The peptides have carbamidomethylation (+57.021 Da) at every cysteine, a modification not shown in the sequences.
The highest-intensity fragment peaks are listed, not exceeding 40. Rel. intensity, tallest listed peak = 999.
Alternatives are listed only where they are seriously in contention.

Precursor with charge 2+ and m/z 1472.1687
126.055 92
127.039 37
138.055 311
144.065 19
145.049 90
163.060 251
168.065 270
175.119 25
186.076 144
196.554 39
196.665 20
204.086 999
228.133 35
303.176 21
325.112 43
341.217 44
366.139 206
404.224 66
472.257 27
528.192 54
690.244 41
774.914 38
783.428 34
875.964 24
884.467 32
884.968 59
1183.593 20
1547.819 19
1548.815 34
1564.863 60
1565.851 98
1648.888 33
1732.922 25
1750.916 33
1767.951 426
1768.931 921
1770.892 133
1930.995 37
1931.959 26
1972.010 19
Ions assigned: no ion series assigned
Likeliest peptide: unidentified
Measured neutral mass: 2942.323 Da

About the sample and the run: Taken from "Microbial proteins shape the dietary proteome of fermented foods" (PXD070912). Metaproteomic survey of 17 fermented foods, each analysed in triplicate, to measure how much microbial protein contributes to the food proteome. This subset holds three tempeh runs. The sample: material: tempeh; extract: SDS lysate, S-Trap tryptic peptides. Cleavage enzyme: trypsin. The instrument in this experiment was Orbitrap Exploris 480; ions were fragmented by HCD.